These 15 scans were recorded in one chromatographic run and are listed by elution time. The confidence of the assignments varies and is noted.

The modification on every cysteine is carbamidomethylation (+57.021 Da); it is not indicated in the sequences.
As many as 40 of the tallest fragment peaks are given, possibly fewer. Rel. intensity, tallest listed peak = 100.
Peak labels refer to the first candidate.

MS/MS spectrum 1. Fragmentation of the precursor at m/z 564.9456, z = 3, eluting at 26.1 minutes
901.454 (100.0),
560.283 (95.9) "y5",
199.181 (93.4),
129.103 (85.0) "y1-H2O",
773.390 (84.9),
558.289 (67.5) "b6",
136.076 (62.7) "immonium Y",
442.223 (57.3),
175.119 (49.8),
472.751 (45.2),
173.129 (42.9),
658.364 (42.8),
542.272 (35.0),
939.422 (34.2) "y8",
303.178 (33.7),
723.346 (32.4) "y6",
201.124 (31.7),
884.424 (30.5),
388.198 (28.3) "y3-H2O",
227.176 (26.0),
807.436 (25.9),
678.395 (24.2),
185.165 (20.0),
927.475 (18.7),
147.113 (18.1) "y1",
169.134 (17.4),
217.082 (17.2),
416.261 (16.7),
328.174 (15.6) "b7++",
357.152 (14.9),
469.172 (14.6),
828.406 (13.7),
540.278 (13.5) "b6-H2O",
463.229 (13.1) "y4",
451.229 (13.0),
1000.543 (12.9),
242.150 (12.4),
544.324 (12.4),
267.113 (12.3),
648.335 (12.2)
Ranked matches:
- AKEASAPVSEYPGW(ox)GK	doubtful

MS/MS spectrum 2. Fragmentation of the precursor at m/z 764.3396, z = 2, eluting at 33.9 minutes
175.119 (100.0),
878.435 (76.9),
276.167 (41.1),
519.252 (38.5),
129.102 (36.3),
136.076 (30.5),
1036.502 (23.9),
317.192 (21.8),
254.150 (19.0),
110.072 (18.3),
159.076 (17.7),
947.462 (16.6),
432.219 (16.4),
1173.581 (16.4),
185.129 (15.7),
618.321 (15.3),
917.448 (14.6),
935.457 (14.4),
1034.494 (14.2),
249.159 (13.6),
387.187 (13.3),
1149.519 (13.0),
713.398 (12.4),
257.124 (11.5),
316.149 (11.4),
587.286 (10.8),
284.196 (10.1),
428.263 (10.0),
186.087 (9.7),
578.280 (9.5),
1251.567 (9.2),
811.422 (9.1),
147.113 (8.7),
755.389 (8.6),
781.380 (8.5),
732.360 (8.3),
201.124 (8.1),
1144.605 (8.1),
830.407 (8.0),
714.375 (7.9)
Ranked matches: no peptide assigned

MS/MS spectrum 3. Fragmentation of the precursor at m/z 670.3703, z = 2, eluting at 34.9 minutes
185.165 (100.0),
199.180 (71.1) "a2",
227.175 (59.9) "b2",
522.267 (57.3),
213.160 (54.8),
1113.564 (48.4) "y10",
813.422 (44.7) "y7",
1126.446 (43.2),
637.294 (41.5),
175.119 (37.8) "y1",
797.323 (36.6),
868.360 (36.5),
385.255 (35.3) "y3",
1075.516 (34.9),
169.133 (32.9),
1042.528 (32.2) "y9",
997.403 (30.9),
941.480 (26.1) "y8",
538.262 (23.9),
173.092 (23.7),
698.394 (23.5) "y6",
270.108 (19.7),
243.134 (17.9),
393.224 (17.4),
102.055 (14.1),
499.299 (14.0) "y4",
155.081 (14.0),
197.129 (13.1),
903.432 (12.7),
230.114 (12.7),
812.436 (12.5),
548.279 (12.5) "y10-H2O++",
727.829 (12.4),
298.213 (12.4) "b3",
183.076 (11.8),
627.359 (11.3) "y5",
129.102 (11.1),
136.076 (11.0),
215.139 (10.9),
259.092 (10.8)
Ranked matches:
- LLATQN(deam)AQNPIR	fairly confident
- LLATQ(deam)NAQNPIR	doubtful
These differ only in where the modification sits.
Monoisotopic mass: 1338.7256 Da | Error: +0.4 ppm

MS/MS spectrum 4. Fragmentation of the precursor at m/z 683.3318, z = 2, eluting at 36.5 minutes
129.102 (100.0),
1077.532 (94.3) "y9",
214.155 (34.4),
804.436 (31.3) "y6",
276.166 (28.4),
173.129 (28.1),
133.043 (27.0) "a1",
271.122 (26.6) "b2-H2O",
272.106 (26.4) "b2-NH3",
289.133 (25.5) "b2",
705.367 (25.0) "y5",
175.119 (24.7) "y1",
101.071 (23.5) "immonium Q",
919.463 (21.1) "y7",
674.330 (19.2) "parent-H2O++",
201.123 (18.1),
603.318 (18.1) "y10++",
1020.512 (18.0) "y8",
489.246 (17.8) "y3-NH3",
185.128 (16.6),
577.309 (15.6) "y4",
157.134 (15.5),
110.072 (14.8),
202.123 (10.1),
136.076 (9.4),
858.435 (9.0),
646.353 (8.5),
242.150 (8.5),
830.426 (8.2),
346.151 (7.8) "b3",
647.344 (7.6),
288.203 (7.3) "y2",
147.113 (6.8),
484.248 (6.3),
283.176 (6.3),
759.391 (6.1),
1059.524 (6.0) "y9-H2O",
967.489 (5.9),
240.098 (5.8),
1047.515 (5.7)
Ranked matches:
- CKGTDVQAW(diox)IR	fairly confident
Monoisotopic mass: 1364.6507 Da | Error: -1.2 ppm

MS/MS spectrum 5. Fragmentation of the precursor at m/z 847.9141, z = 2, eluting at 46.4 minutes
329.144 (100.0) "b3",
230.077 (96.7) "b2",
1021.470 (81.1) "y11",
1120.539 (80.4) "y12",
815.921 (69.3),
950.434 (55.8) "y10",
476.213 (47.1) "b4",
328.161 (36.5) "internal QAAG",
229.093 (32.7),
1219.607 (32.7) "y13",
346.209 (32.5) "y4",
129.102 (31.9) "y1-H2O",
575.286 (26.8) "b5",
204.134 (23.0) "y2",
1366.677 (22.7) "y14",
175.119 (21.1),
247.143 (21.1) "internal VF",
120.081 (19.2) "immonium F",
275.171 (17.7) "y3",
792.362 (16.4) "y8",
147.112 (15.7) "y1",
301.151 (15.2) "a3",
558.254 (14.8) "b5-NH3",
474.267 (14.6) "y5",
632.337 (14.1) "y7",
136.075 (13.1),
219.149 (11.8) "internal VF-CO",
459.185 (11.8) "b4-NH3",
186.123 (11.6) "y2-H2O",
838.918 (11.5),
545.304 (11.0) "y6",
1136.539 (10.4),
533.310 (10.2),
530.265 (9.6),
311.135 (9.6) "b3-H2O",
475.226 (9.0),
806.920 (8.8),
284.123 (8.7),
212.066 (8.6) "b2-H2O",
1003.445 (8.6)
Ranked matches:
- NN(deam)VFVVATGCSAQAAGK	fairly confident
- N(deam)NVFVVATGCSAQAAGK	doubtful
These differ only in where the modification sits.
Monoisotopic mass: 1693.8094 Da | Error: +2.5 ppm

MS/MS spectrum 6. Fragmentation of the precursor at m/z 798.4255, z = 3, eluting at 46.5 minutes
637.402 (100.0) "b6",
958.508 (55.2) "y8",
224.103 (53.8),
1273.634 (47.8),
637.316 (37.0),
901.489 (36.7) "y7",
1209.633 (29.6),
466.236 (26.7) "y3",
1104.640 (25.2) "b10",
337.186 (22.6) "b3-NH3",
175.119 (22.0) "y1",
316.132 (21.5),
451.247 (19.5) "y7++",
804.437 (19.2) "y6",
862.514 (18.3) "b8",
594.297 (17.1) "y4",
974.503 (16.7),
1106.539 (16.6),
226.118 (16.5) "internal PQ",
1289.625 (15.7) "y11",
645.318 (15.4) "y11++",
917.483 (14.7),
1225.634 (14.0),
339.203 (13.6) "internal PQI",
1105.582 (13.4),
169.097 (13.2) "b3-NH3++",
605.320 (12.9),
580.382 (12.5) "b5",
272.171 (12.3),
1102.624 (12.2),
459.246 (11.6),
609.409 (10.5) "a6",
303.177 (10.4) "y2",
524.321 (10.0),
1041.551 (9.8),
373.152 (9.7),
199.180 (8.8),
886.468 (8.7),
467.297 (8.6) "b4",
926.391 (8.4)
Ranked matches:
- KPQIIGPQIEPAM(diox)GPPLQYQR	fairly confident
Monoisotopic mass: 2392.2573 Da | Error: -1.1 ppm

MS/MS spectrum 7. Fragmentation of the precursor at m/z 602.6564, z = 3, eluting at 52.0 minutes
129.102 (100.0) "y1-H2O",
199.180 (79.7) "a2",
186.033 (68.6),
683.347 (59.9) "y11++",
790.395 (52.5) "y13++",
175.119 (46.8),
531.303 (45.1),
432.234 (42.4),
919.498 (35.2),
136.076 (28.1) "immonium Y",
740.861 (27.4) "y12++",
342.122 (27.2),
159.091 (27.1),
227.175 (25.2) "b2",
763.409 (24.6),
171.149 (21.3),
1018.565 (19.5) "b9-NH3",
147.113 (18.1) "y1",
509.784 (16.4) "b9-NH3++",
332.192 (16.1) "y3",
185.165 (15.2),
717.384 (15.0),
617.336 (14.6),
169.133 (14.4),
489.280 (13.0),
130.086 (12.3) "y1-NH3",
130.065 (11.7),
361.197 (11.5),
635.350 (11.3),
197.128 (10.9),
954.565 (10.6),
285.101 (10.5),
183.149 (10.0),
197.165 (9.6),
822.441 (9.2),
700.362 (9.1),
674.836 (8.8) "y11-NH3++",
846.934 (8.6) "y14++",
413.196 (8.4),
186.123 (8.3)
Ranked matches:
- IIVN(deam)NRPLNEYFGQK	fairly confident
Monoisotopic mass: 1804.9472 Da | Error: +0.1 ppm

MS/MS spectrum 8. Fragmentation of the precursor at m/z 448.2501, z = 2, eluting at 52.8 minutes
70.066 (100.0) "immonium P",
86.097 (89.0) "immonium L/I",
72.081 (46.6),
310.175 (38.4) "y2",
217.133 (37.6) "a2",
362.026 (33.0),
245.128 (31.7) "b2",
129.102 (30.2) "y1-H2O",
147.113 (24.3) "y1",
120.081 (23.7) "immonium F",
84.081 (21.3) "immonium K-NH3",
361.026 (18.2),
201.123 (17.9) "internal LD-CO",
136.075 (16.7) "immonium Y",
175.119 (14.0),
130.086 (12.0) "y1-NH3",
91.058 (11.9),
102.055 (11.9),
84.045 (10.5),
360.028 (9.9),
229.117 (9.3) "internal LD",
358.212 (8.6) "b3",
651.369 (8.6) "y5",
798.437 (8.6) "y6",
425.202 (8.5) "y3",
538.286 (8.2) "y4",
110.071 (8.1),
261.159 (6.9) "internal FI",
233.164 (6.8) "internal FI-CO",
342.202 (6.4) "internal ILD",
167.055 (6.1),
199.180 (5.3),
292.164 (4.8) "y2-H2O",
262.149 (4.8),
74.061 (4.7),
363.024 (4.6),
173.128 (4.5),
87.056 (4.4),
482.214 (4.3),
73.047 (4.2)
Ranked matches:
- PFILDYK	confident
Monoisotopic mass: 894.4851 Da | Error: +0.6 ppm

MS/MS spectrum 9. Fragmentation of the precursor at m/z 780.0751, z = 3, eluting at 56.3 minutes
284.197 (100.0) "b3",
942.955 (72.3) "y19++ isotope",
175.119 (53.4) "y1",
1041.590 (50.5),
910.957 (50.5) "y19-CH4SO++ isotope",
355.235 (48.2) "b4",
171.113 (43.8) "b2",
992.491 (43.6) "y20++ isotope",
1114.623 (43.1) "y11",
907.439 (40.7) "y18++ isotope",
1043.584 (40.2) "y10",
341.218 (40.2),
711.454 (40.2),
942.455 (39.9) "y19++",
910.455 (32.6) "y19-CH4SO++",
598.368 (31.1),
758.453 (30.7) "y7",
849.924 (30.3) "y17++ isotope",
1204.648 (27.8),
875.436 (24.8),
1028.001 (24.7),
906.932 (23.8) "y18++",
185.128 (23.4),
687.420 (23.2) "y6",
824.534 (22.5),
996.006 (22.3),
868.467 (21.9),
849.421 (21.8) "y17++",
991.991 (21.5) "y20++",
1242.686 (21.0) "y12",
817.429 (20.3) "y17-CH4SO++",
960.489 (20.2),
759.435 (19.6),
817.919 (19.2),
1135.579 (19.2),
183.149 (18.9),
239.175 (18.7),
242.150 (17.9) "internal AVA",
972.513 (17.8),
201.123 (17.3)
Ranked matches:
- GLLAVADGM(ox)GGHQAGEVASQLALR as its M+1 isotope	confident
Monoisotopic mass: 2336.1907 Da

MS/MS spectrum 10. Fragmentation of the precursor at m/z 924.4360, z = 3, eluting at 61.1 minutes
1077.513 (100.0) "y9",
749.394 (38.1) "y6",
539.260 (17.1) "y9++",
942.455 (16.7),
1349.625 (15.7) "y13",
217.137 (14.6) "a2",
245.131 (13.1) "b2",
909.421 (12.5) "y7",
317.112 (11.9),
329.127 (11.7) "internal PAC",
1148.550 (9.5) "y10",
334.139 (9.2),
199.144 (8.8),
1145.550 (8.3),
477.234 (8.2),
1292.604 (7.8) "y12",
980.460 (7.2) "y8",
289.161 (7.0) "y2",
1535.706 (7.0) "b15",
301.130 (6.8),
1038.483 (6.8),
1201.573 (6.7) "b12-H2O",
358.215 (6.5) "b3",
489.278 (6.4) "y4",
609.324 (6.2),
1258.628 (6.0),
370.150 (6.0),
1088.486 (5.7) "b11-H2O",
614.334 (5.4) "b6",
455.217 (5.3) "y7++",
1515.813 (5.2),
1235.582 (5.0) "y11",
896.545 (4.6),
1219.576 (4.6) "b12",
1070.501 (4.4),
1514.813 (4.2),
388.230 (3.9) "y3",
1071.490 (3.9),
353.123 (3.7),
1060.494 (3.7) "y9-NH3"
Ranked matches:
- MIIANATGCSSIW(ox)GGSAPACPYTVNR as its M+1 isotope	fairly confident
Monoisotopic mass: 2769.2673 Da

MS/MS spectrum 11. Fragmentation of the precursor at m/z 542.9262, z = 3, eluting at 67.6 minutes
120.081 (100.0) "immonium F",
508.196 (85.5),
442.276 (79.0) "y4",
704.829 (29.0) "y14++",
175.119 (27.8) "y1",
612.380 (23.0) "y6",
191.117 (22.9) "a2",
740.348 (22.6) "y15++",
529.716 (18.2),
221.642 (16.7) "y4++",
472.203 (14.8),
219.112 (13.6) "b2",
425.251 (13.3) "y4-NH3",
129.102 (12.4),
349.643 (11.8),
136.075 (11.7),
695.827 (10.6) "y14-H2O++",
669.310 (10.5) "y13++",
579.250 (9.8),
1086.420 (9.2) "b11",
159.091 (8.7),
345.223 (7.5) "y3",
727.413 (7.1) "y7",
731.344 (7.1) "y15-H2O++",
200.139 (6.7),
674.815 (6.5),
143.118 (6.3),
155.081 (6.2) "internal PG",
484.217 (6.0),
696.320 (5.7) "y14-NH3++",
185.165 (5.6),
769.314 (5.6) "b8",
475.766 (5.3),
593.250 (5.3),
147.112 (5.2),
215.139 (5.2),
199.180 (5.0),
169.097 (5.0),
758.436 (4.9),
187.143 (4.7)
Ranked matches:
- FAAGLAEAMDAVPGIR with a calcium ion in place of two protons (+37.947 Da); the site is not settled	fairly confident

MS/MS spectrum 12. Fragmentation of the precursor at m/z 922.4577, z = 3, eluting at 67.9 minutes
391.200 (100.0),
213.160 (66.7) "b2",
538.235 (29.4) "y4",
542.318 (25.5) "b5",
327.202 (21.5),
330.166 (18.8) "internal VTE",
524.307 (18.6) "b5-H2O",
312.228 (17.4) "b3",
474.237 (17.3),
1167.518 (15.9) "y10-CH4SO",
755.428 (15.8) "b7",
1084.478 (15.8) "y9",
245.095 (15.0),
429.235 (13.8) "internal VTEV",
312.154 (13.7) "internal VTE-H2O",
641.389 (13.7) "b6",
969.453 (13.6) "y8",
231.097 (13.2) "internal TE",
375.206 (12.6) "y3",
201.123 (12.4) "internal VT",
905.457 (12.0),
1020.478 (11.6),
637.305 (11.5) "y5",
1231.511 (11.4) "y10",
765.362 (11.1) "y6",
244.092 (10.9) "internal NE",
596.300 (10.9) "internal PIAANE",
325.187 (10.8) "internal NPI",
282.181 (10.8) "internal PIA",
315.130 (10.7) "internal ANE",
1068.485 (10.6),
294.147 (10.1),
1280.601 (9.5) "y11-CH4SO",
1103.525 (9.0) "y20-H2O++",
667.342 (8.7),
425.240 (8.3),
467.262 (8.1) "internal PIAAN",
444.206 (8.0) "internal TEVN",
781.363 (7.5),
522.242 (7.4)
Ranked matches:
- VIVTEVNPIAANEALM(ox)DGFQVM(diox)PMK	fairly confident
Monoisotopic mass: 2764.3486 Da | Error: +1.0 ppm

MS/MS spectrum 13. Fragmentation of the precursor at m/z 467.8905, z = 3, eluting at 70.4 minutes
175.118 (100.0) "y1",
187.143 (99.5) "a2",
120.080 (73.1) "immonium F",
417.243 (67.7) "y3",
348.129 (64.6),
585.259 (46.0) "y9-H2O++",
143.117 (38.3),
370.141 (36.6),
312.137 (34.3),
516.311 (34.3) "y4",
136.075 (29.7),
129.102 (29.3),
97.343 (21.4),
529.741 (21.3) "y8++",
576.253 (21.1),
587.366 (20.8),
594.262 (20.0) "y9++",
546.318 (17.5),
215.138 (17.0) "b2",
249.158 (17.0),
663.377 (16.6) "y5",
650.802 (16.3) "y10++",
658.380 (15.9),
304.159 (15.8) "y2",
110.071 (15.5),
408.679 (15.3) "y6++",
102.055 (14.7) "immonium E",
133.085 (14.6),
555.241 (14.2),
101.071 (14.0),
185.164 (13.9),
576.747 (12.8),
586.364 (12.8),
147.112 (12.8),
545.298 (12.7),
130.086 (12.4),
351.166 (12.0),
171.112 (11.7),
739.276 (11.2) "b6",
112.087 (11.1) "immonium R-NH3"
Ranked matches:
- TLEIEDFVLER and a calcium ion in place of two protons (+37.947 Da), position not fixed by the fragments	fairly confident

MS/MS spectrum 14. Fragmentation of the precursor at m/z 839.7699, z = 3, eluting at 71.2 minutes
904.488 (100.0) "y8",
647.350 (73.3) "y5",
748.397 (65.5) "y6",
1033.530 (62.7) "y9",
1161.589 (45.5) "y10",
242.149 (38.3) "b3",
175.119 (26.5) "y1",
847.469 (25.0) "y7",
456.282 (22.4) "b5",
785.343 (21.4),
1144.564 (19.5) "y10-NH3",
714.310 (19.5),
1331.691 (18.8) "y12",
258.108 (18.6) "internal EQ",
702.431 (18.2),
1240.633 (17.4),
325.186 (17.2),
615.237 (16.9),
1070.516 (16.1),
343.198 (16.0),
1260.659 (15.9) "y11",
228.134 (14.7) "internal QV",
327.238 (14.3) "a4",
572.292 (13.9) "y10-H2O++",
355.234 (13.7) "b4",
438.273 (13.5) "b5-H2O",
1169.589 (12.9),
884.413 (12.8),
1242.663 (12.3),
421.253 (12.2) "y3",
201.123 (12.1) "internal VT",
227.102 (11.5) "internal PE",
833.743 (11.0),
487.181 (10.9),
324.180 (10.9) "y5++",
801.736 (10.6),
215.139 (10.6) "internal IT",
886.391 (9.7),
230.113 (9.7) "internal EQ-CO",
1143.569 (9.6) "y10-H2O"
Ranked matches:
- AGLITPEM(ox)EQVAVQEGVTPEFVR as its M+1 isotope	fairly confident
Monoisotopic mass: 2515.2628 Da

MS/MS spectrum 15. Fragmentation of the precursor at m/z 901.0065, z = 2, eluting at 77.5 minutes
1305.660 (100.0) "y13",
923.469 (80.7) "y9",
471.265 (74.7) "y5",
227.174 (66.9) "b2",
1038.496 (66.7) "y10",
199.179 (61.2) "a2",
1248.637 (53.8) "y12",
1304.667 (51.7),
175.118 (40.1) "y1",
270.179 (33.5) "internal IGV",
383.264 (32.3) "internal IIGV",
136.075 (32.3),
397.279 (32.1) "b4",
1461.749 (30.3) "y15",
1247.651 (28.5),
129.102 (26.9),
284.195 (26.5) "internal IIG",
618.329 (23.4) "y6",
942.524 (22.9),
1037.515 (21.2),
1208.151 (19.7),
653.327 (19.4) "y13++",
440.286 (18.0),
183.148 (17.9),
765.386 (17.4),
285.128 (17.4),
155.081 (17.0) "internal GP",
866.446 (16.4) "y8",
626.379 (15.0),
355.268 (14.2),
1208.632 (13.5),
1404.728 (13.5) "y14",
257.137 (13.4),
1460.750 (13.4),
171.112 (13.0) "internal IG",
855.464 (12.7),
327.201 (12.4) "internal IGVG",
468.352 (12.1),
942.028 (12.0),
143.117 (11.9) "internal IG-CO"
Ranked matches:
- LIIGVGPLN(deam)GTFFPGAAR	confident
Monoisotopic mass: 1799.9934 Da | Error: +2.8 ppm

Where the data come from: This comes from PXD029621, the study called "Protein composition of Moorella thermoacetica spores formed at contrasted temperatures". This one is from Moorella thermoacetica ATCC 39073. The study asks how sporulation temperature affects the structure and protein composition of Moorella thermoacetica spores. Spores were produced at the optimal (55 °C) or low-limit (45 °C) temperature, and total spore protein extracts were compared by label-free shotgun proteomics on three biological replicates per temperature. Spores lysed by bead beating, proteins given a short SDS-PAGE migration and in-gel trypsin digestion; nanoLC C18 75-min gradient on a Q Exactive Plus, data-dependent HCD, label-free spectral counting. Experimental condition: strain: ATCC 39073; material: spores; treatment: sporulation at 55 °C; medium: meat liver agar; extract: total spore protein extract. Digest: trypsin. Instrument = Exactive Plus; fragmentation = HCD.